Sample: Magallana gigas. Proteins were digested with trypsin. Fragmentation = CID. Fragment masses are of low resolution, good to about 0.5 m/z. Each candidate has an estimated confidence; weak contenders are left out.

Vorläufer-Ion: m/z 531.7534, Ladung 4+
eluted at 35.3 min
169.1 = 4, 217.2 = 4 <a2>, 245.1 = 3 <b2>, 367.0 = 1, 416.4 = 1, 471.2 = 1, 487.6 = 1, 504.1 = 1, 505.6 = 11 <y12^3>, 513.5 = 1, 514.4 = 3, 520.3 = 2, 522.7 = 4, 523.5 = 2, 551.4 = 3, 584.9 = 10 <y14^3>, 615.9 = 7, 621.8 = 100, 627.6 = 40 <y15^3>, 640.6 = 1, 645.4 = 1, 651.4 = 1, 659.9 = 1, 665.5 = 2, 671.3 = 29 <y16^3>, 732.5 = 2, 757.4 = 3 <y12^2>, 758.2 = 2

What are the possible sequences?
LMQTHPDQAEQIYEHQR, probability 99%

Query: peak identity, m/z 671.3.
The peak at m/z 671.3 is the ion y16^3, which here means the last 16 residues (MQTHPDQAEQIYEHQR), charge 3+.

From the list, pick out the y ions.
y12, y14, y15 and y16.